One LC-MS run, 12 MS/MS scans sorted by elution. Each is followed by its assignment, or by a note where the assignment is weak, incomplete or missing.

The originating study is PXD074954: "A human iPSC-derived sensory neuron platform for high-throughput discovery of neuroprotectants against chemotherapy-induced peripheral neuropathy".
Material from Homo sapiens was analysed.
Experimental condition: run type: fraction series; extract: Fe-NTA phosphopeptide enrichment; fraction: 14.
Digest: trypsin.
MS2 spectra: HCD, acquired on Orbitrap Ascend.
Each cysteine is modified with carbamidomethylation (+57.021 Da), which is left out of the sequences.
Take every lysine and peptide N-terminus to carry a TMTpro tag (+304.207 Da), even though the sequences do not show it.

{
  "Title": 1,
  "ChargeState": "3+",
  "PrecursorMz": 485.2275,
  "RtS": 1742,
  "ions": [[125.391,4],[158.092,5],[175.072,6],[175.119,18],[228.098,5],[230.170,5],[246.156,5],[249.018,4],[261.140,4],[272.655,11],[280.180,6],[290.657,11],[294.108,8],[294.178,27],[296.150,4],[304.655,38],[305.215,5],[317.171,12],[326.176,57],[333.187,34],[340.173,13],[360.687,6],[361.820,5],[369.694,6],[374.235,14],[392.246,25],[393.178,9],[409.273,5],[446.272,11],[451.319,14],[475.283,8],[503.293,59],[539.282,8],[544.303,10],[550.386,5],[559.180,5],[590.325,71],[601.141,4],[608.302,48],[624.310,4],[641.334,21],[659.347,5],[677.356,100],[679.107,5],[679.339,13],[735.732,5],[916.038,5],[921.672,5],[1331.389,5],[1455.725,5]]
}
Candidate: SM(ox)S(ph)ASSGLSAR
Certainty: confident
Also possible: nothing close
Species: Homo sapiens
Precursor neutral mass: 1452.661 Da
Assignments: y7 677.36; y6 590.33; y5 503.29; b3-98 608.30; y3 333.19; b1 392.25; y1 175.12; b4-98 679.34; y4 446.27; b2-64 475.28; b2 539.28; internal SS 175.07; whole tag 305.22; y1-17 158.09; y2 246.16; y7-18 659.35

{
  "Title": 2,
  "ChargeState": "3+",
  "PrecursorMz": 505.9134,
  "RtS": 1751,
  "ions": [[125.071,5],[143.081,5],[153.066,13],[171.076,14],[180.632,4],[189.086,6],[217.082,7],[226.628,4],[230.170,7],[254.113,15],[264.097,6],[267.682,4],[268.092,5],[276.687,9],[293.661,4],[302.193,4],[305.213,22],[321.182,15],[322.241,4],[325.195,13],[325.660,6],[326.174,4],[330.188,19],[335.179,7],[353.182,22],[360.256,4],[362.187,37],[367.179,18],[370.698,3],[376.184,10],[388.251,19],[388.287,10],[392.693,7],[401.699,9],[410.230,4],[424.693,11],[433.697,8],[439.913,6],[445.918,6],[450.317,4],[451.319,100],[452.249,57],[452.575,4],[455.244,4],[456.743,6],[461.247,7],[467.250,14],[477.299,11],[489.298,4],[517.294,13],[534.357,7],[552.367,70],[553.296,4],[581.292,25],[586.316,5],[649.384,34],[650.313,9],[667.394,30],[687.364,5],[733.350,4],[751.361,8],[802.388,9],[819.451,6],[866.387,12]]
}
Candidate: M(ox)ES(ph)TDTK
Certainty: fairly confident
Also possible: nothing close
Species: Homo sapiens
Precursor neutral mass: 1514.718 Da
Assignments: y1 451.32; y2 552.37; b1 452.25; y3-18 649.38; y3 667.39; b2 581.29; whole tag 305.21; b2-64 517.29; y3-18^2 325.20; b5-98 866.39; b3-98 650.31; y2^2 276.69; b4-98 751.36; y2-18 534.36; internal TD 217.08; internal TD-28 189.09; a2 553.30; y2-18^2 267.68

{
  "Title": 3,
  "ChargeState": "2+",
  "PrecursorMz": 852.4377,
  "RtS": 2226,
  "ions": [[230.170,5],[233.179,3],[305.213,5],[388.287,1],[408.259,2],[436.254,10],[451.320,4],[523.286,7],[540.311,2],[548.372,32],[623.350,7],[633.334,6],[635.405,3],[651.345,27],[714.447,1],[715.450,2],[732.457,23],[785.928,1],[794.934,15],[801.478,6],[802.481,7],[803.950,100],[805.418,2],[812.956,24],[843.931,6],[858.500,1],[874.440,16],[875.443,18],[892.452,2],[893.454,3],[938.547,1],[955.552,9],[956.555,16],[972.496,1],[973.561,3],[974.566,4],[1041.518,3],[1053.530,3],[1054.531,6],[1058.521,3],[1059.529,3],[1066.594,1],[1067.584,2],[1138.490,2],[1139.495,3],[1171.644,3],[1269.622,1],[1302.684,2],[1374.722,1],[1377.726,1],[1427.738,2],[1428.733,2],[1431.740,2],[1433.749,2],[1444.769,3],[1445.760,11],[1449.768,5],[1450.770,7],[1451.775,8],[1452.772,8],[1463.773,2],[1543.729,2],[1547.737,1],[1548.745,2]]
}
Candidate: MSQPGS(ph)PSPK
Certainty: confident
Also possible: nothing close
Species: Homo sapiens
Precursor neutral mass: 1702.861 Da
Assignments: y2 548.37; b3 651.35; y4 732.46; b6-98+i 875.44; b6-98 874.44; b1 436.25; y7-98 955.55; b2 523.29; a3 623.35; y5-98 801.48; prec-17^2 843.93; b3-18 633.33; whole tag 305.21; y1 451.32; b8-98+i 1059.53; b8-98 1058.52; y7 1053.53; y3 635.41; a1 408.26; b5 805.42; b8-18 1138.49; y4-18 714.45; y6-98 858.50

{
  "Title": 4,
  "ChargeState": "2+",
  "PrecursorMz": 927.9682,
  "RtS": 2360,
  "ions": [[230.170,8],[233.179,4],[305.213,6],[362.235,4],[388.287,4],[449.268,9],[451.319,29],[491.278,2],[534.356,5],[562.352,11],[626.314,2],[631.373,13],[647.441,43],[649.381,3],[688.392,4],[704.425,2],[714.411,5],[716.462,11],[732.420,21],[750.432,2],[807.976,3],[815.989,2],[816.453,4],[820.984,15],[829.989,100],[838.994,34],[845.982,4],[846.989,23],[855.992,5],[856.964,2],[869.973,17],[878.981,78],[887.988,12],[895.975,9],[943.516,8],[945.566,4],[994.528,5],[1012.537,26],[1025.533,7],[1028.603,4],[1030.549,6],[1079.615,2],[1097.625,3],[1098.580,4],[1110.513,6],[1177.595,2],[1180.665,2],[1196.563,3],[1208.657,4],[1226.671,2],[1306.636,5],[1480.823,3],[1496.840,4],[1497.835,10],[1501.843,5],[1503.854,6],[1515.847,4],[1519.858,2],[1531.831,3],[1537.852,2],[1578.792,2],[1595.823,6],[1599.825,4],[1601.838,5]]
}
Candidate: GSIST(ph)PNS(ph)PVK
Certainty: tentative
Also possible: GSIS(ph)TPNS(ph)PVK (tentative)
Positional isomers that this scan does not fully resolve.
Species: Homo sapiens
Precursor neutral mass: 1853.922 Da
Assignments (best match): prec-98^2 878.98; y3 647.44; y1 451.32; b5-98 732.42; b4-18 631.37; y4-98 716.46; b3 562.35; b2 449.27; b7-98 943.52; y6 1025.53; b8-98 1110.51; whole tag 305.21; a3 534.36; b10-98 1306.64; b1 362.24; b4 649.38

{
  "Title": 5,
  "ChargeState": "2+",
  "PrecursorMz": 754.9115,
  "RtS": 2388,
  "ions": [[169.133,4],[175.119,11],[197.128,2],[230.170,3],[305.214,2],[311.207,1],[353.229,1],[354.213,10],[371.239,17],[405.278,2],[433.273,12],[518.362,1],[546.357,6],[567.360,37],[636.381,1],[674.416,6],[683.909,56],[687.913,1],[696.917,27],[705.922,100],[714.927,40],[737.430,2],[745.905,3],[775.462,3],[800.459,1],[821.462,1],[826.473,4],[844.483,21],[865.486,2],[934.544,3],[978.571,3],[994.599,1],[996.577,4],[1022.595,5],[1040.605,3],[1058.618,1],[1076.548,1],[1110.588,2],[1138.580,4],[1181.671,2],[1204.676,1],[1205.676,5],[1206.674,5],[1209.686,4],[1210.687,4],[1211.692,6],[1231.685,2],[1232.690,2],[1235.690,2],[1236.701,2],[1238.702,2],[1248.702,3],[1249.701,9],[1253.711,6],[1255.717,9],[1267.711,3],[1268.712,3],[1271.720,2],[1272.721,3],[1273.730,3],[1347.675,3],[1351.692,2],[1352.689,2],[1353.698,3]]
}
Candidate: QIQTS(ph)PVPVR
Certainty: confident
Also possible: nothing close
Species: Homo sapiens
Precursor neutral mass: 1507.808 Da
Assignments: prec-98^2 705.92; y5 567.36; b5-98 844.48; y3 371.24; b1 433.27; y1 175.12; y3-17 354.21; b3 674.42; b2 546.36; b7 1138.58; internal PV-28 169.13; y9-98 978.57; prec-18^2 745.91; b7-98 1040.61; b4 775.46; internal PV 197.13; a1 405.28; whole tag 305.21; y7-98 737.43; a7 1110.59; y8-98 865.49; y6-98 636.38; a2 518.36; y9 1076.55; y3-18 353.23

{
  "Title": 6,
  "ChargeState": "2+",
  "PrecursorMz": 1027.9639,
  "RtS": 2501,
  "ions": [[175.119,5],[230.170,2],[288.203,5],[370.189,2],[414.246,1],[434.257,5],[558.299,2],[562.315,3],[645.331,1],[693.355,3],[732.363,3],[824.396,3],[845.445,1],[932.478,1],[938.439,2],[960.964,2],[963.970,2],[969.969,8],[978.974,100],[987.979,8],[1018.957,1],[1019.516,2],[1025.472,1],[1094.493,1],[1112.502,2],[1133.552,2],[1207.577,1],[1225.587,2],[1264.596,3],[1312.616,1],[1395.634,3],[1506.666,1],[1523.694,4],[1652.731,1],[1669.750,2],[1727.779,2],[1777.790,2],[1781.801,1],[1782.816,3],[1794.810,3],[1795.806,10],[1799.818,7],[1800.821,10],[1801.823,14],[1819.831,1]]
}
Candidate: EQMMNSSISSGSGS(ph)LR
Certainty: fairly confident
Also possible: EQMMNSSISSGS(ph)GSLR (doubtful)
Positional isomers that this scan does not fully resolve.
Species: Homo sapiens
Precursor neutral mass: 2053.913 Da
Assignments (best match): prec-98^2 978.97; b1 434.26; y2 288.20; y1 175.12; y15-98 1523.69; b2 562.32; b3 693.36; b15-98 1782.82; y13-98 1264.60; y8-98 732.36; y14-98 1395.63; b4 824.40; y12-98 1133.55; b5 938.44; b8 1225.59; b14-98 1669.75; b7 1112.50; y11-98 1019.52; y6-98 558.30; b9 1312.62; prec-18^2 1018.96; y7-98 645.33; b8-18 1207.58; b6 1025.47; b7-18 1094.49; y10-98 932.48; y4-98 414.25; y9-98 845.45

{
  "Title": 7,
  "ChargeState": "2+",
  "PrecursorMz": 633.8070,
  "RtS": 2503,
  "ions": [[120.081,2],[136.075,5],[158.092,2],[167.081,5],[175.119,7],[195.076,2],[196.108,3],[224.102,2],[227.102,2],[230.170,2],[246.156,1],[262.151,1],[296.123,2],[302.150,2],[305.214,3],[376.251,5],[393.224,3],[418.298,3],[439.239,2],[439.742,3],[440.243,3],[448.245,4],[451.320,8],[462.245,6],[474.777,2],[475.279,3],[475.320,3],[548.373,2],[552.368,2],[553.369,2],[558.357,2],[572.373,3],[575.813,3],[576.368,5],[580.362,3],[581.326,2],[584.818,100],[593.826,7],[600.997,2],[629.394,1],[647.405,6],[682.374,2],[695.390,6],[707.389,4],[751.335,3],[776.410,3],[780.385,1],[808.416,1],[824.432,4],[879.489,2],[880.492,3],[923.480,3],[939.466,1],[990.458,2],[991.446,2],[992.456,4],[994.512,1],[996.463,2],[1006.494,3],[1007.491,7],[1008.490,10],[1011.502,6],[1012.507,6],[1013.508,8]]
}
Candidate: LSSDS(ph)FAR
Certainty: confident
Also possible: nothing close
Species: Homo sapiens
Precursor neutral mass: 1265.599 Da
Assignments: prec-98^2 584.82; y1 175.12; y4-98 462.25; b4 707.39; y3 393.22; y7-98 751.34; whole tag 305.21; b6-98 923.48; b1 418.30; b5-98 776.41; immonium F 120.08; y1-17 158.09; y2 246.16; b7-98 994.51

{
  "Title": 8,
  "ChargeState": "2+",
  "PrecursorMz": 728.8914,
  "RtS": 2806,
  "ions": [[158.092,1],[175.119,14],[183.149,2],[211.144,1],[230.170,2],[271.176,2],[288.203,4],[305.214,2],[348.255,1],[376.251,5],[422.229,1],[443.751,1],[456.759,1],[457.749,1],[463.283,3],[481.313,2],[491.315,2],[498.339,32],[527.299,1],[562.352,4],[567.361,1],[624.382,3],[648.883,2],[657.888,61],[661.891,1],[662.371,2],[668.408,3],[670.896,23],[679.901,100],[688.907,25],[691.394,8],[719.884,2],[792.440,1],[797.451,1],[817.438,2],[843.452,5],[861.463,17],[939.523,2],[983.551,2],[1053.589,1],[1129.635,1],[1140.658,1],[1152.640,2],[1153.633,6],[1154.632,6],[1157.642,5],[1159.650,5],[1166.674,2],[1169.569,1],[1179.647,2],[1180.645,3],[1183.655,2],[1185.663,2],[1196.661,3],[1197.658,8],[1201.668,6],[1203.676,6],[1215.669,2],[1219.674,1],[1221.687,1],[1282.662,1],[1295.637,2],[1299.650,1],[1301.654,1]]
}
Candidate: ASVETS(ph)PLLR
Certainty: confident
Also possible: nothing close
Species: Homo sapiens
Precursor neutral mass: 1455.768 Da
Assignments: prec-98^2 679.90; y4 498.34; b6-98 861.46; y1 175.12; b4 691.39; b1 376.25; b3 562.35; y2 288.20; y6-98 668.41; b2 463.28; y9-98 983.55; y2-17 271.18; prec-18^2 719.88; internal PL-28 183.15; whole tag 305.21; y4-17 481.31; b5 792.44; internal PL 211.14; a1 348.26; y5-98 567.36; y7-98 797.45; b8 1169.57; y1-17 158.09; b9 1282.66

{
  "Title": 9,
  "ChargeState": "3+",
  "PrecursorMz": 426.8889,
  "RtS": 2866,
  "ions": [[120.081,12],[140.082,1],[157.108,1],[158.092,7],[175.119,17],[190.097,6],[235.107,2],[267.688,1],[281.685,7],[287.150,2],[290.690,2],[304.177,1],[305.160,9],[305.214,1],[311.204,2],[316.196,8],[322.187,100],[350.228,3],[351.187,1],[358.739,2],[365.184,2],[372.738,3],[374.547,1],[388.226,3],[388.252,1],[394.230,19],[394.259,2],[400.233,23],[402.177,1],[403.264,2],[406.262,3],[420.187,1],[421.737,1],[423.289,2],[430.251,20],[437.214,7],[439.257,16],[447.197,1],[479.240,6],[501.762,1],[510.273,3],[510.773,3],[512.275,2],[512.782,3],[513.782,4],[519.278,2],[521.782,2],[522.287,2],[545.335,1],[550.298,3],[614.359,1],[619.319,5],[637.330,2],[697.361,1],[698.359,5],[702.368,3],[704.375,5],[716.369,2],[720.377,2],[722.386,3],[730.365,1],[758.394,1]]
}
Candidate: TRS(ph)LDFR
Certainty: confident
Also possible: nothing close
Species: Homo sapiens
Precursor neutral mass: 1277.645 Da
Assignments: y2 322.19; b5-98^2 430.25; prec-98^3 394.23; y1 175.12; immonium F 120.08; y2-17 305.16; b3-98^2 316.20; y1-17 158.09; b2^2 281.69; y3 437.21; b5^2 479.24; y5-98 619.32; b4-98^2 372.74; b1 406.26; y4 550.30; b3^2 365.18; y1-18 157.11; b2-17 545.34; whole tag 305.21; y2-18 304.18; y3-17 420.19

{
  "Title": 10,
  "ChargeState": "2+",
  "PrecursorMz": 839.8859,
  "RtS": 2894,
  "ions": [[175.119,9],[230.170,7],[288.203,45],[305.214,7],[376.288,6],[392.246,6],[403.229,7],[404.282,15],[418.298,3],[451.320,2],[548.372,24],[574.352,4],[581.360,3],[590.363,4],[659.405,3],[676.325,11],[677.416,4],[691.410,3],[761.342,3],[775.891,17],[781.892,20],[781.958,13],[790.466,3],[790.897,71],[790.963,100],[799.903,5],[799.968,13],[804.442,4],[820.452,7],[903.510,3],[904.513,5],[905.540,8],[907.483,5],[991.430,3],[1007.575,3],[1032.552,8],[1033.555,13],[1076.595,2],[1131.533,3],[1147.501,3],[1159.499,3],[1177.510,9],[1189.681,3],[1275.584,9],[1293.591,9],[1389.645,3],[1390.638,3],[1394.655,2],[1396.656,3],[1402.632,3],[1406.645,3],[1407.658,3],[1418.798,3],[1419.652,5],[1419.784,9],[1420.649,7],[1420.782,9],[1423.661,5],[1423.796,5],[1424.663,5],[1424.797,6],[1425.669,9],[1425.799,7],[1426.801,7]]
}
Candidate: VWTESSS(ph)DDLR
Certainty: tentative
Also possible: VWTESS(ph)SDDLR (tentative)
Positional isomers that this scan does not fully resolve.
Species: Homo sapiens
Precursor neutral mass: 1677.757 Da
Assignments (best match): prec-98^2 790.90; y2 288.20; b1 404.28; y1 175.12; y10-98 1177.51; b9-98 1293.59; y3 403.23; b4 820.45; whole tag 305.21; a1 376.29; b5 907.48; b2 590.36; y7-98 761.34; b3 691.41; y9-98 991.43

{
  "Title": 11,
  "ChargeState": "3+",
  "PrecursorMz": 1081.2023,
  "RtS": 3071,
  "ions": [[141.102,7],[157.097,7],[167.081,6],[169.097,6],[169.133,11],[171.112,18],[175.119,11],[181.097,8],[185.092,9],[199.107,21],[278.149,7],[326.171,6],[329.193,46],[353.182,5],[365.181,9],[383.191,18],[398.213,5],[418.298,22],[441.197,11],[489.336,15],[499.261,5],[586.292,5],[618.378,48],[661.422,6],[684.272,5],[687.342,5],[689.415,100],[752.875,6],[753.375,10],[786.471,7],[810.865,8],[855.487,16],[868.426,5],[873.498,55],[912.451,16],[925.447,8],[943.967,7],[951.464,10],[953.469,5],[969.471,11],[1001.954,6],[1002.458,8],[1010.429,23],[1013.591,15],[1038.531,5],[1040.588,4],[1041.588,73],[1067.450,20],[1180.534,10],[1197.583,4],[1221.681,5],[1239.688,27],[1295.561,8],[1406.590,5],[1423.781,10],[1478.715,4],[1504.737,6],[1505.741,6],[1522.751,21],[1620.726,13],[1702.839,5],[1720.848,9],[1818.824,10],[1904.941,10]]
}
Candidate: LAEAPSPAPTPSPTPVEDLGPQTSTS(ph)PGR
Certainty: confident
Also possible: nothing close
Species: Homo sapiens
Precursor neutral mass: 3240.585 Da
Assignments: b4 689.42; b8 1041.59; b6 873.50; b3 618.38; y3 329.19; b10 1239.69; y9 1010.43; b1 418.30; internal PT 199.11; y15-98 1522.75; y10 1067.45; internal LG 171.11; internal PTPS 383.19; y9-98 912.45; b6-18 855.49; b2 489.34; a8 1013.59; y15 1620.73; y10-98 969.47; internal PVED 441.20; y1 175.12; y11 1180.53; y19-98 1904.94; b12 1423.78; y17 1818.82; internal PS 185.09; y17-98 1720.85; y19^2+i 1002.46; y15^2 810.87; internal PT-18 181.10; y12 1295.56; internal PS-28 157.10; internal AP-28 141.10; b5 786.47; y19^2 1001.95; internal AP 169.10; internal PS-18 167.08; a4 661.42; internal PVE 326.17; y4-98 398.21; y6-98 586.29; y6 684.27; internal APSP 353.18; b10-18 1221.68; y7-98 687.34; y13-18 1406.59; y5-98 499.26; y12-98 1197.58

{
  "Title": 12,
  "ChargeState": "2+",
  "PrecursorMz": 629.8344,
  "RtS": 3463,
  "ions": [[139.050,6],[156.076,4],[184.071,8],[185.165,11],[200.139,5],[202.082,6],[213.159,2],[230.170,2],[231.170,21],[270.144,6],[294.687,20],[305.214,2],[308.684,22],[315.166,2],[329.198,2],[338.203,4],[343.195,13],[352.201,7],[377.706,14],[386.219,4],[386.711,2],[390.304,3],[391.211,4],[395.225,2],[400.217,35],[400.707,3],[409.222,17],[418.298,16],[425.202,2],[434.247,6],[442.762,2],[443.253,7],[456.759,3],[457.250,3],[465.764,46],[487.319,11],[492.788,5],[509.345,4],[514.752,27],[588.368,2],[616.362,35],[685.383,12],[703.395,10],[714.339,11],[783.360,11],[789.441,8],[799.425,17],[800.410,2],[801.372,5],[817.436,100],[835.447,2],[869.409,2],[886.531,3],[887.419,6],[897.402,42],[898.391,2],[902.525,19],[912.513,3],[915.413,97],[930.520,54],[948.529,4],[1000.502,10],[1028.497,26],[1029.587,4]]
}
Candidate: LS(ph)ESNLVI
Certainty: confident
Also possible: nothing close
Species: Homo sapiens
Precursor neutral mass: 1257.654 Da
Assignments: b5-98 817.44; b5 915.41; b6-98 930.52; b5-18 897.40; b3-98 616.36; b6 1028.50; y2 231.17; b1 418.30; b4-18 783.36; b3 714.34; b2-98 487.32; b4-98 703.40; a6 1000.50; internal SN-18 184.07; a5 887.42; internal SN 202.08; b4 801.37; b7-98 1029.59; a1 390.30; whole tag 305.21; internal SNL 315.17; y2-18 213.16; b5-17 898.39